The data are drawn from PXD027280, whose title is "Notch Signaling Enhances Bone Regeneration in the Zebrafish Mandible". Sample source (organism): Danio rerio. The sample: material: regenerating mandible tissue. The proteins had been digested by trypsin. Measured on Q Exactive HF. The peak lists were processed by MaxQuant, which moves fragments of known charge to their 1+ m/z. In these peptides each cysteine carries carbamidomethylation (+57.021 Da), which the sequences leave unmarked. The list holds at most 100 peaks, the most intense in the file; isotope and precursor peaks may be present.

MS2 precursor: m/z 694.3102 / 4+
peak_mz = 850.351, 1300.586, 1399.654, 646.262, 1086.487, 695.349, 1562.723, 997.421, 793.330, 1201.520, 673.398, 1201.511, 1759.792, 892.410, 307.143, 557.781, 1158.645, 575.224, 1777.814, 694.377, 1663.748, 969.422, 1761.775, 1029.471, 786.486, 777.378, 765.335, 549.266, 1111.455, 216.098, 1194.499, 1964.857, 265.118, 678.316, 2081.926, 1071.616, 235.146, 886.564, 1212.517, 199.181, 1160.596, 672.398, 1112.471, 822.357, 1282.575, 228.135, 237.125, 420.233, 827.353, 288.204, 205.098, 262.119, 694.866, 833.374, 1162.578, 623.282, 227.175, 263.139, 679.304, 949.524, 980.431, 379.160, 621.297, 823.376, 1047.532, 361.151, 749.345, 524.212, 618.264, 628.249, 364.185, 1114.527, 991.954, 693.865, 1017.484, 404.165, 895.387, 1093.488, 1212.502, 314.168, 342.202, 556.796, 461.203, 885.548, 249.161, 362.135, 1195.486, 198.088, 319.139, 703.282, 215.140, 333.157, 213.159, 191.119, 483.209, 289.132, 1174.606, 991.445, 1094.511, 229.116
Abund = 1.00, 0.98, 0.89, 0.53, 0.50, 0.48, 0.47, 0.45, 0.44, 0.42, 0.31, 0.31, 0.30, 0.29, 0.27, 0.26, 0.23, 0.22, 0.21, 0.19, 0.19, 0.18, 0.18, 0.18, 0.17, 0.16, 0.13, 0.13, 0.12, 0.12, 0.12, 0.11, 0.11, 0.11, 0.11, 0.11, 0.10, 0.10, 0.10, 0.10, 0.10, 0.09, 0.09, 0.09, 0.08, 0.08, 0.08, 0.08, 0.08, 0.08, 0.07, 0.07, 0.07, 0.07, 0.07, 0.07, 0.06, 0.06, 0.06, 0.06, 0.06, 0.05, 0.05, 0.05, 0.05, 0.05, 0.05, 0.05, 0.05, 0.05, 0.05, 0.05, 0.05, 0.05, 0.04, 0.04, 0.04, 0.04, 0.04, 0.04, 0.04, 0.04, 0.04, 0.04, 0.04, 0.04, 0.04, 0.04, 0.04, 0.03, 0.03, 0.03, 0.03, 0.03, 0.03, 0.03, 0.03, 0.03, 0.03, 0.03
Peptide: ERCEAFGFNTYVVDGHDVEELCK
Match confidence: highly likely, 95%
Could also be: none
Modifications: only the fixed ones
Formula: C119H176N32O41S2
Precursor error: +0.2 ppm
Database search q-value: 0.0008
Source protein: transketolase (tktb, Q6PHI8)
Position in protein: 203-225
Organism: Danio rerio
Marked peaks: 198.09 (internal-NT-H2O), 205.10 (internal-FG), 216.10 (internal-NT), 229.12 (internal-VE), 235.15 (internal-YV-CO), 237.13 (internal-TY-CO), 262.12 (internal-FN), 263.14 (internal-YV), 265.12 (internal-TY), 289.13 (y2-H2O), 307.14 (y2), 319.14 (internal-GFN), 361.15 (internal-NTY-H2O), 364.19 (internal-TYV), 379.16 (internal-NTY), 420.23 (y3), 549.27 (y4), 575.22 (b4), 618.26 (a5), 628.25 (b5-H2O), 646.26 (b5), 678.32 (y5), 765.34 (a6), 777.38 (y6), 793.33 (b6), 822.36 (a7), 823.38 (b21+++), 850.35 (b7), 892.41 (y7), 969.42 (a8), 991.45 (y17++), 991.95 (y17++ M+1), 997.42 (b8), 1029.47 (y8), 1086.49 (y9), 1111.46 (b9), 1194.50 (b10-H2O), 1195.49 (b10-NH3), 1201.51 (y10), 1212.52 (b10), 1282.58 (y11-H2O), 1300.59 (y11), 1399.65 (y12), 1562.72 (y13), 1663.75 (y14), 1759.79 (y15-H2O), 1777.81 (y15), 1964.86 (y17-NH3)